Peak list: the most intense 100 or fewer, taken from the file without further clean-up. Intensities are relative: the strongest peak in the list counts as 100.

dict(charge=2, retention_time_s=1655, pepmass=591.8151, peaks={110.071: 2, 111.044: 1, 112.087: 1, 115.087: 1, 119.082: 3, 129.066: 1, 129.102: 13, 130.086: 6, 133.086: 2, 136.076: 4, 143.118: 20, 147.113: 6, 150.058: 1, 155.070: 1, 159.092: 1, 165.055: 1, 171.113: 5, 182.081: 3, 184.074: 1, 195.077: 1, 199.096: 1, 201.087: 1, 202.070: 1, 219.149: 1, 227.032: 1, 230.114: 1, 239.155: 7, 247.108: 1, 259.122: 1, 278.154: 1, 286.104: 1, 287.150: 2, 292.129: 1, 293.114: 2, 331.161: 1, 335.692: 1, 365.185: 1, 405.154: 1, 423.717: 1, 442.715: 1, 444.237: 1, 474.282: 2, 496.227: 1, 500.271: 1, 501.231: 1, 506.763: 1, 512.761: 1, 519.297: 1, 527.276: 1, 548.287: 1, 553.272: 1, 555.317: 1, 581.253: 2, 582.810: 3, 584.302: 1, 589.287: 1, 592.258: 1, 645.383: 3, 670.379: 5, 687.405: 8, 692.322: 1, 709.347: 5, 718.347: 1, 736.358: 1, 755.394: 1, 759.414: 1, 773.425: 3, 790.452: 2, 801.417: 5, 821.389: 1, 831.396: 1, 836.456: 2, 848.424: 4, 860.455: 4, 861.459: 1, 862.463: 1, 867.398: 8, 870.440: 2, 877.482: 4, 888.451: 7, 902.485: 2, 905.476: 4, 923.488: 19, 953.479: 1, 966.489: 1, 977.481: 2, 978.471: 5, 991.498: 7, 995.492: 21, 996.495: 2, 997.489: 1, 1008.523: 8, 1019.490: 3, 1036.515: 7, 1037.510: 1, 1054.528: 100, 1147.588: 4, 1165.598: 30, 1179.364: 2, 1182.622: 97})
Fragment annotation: y1 +K = 147.113, y2 +M = 278.154, y3 +S = 365.185, y4 +M = 496.227, y6 +GR = 709.347, y8^2+ +FR = 506.763, b2 +AV = 171.113, b4 +FR = 474.282, b6 +GR = 687.405, b8 +MS = 905.476, b9 +M = 1036.515, y1-H2O = 129.102, y1-NH3 = 130.086, y6-NH3 = 692.322, y7-NH3 = 848.424, y8-NH3 = 995.492, b6-NH3 = 670.379, b6-NH3^2+ = 335.692, b7-NH3 = 801.417, b8-NH3 = 888.451, b8-H2O^2+ = 444.237, b9-NH3 = 1019.490, a2 = 143.118, a8 = 877.482, a9 = 1008.523, parent-H2O^2+ = 582.810, parent = 1182.622, imm(R-NH3) = 112.087, y8-NH3 isotope = 996.495, b9 isotope = 1037.510
Best hit: AVFRGRMSMK
Match probability: 99%
Other candidates: none
Mass error: -0.4 ppm | Share of listed intensity explained: 47% | Cleavages seen: 6 of 9 | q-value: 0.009 | Measured neutral mass: 1181.616 Da | Order not shown by the fragments: A1-V2, F3-R4, G5-R6

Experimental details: The sample comes from Homo sapiens. Sample details: material: lung tumor tissue; clinical group: non-small cell lung carcinoma; extract: MHC class I immunoprecipitation (W6/32), eluted peptides. Prep note: protease digestion skipped. Instrument used: orbitrap.